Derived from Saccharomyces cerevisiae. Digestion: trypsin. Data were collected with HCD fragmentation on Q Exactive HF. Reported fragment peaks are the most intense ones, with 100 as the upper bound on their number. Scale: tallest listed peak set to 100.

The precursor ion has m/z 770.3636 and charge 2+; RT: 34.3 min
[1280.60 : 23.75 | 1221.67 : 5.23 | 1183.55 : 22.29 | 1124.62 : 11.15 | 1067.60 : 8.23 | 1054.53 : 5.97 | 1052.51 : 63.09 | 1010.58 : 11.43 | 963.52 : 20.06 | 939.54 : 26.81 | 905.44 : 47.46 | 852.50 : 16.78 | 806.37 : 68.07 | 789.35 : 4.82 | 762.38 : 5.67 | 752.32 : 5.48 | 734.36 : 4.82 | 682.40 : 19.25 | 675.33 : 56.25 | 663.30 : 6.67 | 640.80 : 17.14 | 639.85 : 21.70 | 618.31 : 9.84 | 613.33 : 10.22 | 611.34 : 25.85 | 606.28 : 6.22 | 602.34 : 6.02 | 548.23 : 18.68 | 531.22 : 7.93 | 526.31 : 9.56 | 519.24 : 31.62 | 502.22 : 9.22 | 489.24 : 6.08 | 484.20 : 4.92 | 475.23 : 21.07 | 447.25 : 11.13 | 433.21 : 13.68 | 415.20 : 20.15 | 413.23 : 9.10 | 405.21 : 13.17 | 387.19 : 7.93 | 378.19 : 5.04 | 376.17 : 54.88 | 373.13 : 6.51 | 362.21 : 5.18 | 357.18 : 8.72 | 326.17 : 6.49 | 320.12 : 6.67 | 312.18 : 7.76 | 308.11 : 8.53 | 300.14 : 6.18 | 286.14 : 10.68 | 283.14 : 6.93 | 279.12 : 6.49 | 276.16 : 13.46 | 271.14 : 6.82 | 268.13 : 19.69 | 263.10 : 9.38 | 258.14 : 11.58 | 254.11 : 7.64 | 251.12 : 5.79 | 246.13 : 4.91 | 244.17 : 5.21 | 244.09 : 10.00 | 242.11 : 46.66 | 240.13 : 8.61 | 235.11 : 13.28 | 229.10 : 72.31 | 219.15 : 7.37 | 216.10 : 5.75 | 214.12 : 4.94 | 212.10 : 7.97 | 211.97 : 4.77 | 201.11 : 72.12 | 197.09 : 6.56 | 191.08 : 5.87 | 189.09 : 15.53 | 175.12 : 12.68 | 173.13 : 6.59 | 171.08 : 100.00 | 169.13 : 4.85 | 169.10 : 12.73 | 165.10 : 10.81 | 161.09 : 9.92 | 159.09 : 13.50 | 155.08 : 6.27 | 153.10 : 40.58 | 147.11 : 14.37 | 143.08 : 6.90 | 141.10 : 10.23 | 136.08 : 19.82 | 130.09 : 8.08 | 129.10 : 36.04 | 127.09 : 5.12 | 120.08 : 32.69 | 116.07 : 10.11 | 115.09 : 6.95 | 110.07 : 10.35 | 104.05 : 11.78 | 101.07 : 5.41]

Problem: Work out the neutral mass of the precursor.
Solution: Evaluating 2 × (m/z − 1.00728) gives 1538.713 Da.

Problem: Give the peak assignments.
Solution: imm. M at 104.05 | imm. F at 120.08 | y1-H2O at 129.10 | y1-NH3 at 130.09 | y1 at 147.11 | a2 at 161.09 | b2-H2O at 171.08 | b2 at 189.09 | b3-H2O at 242.11 | y2-H2O at 258.14 | internal GVN at 271.14 | y2 at 276.16 | internal APM at 300.14 | b4 at 357.18 | internal PMF at 376.17 | internal MFV at 378.19 | y3-H2O at 387.19 | y4-NH3 at 502.22 | y4 at 519.24 | internal PMFVM at 606.28 | y5 at 618.31 | y11++ at 640.80 | internal PMFVMG at 663.30 | y6 at 675.33 | y7-NH3 at 789.35 | y7 at 806.37 | y8 at 905.44 | y9 at 1052.51 | y10 at 1183.55 | y11 at 1280.60

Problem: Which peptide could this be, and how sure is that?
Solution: STAPMFVMGVNEEK
Estimated confidence: near certain

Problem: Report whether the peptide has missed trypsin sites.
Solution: Zero.